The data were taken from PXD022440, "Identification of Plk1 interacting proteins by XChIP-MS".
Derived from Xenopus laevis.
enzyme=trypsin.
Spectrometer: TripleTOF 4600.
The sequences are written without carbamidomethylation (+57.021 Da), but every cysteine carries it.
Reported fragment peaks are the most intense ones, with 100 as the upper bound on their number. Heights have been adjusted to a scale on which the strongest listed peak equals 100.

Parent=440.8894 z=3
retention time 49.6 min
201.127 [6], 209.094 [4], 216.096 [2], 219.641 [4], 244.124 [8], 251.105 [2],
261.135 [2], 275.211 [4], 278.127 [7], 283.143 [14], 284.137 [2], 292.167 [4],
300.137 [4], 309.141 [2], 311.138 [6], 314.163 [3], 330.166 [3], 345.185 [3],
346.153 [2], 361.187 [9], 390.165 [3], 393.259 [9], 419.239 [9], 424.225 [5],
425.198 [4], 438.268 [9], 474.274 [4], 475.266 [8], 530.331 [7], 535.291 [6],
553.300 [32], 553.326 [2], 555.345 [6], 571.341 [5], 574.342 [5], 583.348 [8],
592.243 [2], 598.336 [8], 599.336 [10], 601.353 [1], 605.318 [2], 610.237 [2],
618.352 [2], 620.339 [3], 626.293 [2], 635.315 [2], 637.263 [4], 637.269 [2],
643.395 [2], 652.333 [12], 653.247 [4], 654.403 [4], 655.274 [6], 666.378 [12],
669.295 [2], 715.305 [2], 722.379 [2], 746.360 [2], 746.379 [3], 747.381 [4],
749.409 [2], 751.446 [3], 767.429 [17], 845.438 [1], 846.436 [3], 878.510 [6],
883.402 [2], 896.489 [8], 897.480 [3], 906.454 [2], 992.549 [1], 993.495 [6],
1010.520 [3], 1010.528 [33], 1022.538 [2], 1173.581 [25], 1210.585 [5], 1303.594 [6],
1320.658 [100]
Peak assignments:
y2: 275.211
y3: 438.268
y3^2+: 219.641
y4: 553.300
y5: 666.378
y6: 767.429
y7: 896.489
y8: 1010.520
y9: 1173.581
b2: 311.138
b5: 655.274
y4-18: 535.291
y6-18: 749.409
y8-17: 993.495
b5-18: 637.263
a2: 283.143
parent: 1320.658
int(TID): 330.166
Candidate peptides:
- FYNETIDYKK [0.99]
Modified residues: none; Calculated monoisotopic mass: 1319.6398 Da